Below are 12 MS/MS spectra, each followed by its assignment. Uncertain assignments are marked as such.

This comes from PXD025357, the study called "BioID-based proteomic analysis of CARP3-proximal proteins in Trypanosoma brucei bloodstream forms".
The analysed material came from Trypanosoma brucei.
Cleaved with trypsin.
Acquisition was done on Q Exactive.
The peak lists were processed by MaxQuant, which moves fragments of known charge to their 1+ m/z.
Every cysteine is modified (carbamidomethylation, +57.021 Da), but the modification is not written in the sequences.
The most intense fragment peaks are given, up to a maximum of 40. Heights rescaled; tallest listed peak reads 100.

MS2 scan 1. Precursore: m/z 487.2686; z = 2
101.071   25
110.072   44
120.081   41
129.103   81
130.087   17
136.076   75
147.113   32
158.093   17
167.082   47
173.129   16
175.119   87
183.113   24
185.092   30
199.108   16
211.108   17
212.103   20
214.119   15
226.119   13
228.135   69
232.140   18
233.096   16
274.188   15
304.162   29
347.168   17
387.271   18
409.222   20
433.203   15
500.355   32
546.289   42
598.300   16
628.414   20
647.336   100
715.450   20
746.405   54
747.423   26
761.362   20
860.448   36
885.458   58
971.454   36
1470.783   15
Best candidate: LNVTIEER - 99%
Fragment assignments:
y1-NH3+	158.093
y1+	175.119
b2-NH3+	211.108
b2+	228.135
y2+	304.162
y3+	433.203
y4+	546.289
y5+	647.336
y6+	746.405
y7+	860.448

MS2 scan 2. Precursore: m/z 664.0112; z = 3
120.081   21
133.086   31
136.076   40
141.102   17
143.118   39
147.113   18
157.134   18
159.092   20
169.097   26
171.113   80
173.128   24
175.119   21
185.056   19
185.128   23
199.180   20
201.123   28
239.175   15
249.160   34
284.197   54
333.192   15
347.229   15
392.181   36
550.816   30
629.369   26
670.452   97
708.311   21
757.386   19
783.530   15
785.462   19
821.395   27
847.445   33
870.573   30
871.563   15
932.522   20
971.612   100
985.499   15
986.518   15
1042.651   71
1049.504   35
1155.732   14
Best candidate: no confident match

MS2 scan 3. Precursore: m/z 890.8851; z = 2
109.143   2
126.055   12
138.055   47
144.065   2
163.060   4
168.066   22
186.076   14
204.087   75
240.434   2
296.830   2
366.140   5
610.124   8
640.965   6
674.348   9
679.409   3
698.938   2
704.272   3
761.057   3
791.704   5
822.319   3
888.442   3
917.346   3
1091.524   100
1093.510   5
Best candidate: none found

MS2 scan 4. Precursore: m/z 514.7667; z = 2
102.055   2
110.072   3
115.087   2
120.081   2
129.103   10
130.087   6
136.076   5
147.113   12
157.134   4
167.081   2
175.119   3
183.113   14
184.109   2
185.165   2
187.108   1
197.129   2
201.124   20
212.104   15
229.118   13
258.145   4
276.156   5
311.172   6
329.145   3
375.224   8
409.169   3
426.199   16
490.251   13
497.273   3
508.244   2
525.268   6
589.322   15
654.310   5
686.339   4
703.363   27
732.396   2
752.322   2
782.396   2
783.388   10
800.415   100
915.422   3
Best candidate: unidentified

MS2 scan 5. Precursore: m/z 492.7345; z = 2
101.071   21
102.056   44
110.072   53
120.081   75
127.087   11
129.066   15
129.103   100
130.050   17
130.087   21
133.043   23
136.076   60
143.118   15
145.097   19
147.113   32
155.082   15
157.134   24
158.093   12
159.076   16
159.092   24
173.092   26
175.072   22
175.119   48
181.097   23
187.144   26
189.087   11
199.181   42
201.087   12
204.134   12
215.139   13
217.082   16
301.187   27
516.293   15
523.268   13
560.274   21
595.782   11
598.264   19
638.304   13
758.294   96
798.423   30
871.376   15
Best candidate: LLCEMYR - 85%
Fragment assignments:
imm E	102.056
imm C(cam)	133.043
imm Y	136.076
y1-NH3+	158.093
y1+	175.119
a2+	199.181
y4+	598.264
y5+	758.294
y6+	871.376

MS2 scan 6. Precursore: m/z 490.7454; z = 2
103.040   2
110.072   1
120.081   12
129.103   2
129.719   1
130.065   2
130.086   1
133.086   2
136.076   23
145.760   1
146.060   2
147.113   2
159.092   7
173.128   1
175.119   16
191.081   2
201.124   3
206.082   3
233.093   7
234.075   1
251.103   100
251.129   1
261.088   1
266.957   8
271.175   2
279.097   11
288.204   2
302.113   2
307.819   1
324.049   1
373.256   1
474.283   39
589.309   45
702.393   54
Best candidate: DYLDWLR - 90%
Fragment assignments:
imm Y	136.076
imm W	159.092
y1+	175.119
a2+	251.103
b2-H2O+	261.088
y2-NH3+	271.175
b2+	279.097
y2+	288.204
int DW	302.113
y3+	474.283
y4+	589.309
y5+	702.393

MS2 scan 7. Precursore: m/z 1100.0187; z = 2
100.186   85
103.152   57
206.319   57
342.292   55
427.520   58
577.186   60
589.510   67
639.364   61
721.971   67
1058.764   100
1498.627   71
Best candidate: no confident match

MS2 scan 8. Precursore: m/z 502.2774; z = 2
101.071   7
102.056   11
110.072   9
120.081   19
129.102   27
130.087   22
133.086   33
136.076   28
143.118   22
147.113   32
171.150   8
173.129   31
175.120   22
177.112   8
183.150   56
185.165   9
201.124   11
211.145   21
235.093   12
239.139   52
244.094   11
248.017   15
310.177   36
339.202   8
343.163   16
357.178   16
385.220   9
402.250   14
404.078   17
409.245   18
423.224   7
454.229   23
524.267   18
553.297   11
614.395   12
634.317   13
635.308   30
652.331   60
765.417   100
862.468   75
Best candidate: no reliable match

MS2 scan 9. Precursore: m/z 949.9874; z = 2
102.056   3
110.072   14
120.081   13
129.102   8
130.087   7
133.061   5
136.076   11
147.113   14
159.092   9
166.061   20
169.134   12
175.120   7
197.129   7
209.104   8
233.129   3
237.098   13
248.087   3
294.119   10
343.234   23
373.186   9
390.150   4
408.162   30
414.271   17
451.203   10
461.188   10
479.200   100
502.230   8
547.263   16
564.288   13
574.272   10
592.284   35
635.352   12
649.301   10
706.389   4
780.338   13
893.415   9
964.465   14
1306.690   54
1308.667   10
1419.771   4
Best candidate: no peptide assigned

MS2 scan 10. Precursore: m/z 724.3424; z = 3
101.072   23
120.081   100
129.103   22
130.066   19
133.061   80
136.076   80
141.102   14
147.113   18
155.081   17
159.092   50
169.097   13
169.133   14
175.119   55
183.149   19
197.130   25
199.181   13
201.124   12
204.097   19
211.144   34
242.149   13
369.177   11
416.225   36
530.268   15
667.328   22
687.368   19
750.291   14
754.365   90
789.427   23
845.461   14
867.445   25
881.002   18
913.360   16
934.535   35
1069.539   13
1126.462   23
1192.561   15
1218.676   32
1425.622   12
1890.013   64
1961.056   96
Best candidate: unassigned

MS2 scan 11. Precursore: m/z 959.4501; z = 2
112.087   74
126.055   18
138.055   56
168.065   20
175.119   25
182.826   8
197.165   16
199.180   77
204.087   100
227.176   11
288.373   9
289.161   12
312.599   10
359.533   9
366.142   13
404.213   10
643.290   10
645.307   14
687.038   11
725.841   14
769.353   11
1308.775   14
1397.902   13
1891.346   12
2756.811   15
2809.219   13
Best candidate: unassigned

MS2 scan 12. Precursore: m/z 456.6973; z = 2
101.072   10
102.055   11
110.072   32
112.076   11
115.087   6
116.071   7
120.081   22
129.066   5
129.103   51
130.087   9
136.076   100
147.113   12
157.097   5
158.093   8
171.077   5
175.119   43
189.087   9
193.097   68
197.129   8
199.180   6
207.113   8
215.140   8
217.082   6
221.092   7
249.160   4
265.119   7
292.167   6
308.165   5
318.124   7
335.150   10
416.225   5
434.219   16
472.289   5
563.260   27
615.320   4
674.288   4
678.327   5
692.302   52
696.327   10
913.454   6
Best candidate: GYEEVCR - 90%
Fragment assignments:
imm E	102.055
imm Y	136.076
y1-NH3+	158.093
y1+	175.119
a2+	193.097
b2+	221.092
y2-NH3+	318.124
y2+	335.150
y3+	434.219
y4+	563.260
y5-H2O+	674.288
y5+	692.302